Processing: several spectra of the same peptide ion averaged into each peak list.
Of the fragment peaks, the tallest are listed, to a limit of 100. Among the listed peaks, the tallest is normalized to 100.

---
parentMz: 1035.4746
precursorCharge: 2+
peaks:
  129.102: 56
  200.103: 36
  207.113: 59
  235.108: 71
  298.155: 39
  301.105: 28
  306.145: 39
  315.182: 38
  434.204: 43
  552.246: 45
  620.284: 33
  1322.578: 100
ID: SFAQWKPEC[Carbamidomethyl]IGVDSGC[Carbamidomethyl]TK, 0.90
Matched intensity: 89%; Cleavages seen: 6 of 17; Taxon: Escherichia coli; Residues the ladder does not order: S1-F2, P7-D13, S14-K18
Assignments: 1322.578 -> y12; 235.108 -> b2; 207.113 -> a2; 129.102 -> y1-H2O; 552.246 -> y5; 434.204 -> b4; 306.145 -> b3; 315.182 -> internal-WK; 200.103 -> internal-AQ; 620.284 -> b5

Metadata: In terms of species, the sample is from Escherichia coli. Fragmentation by HCD.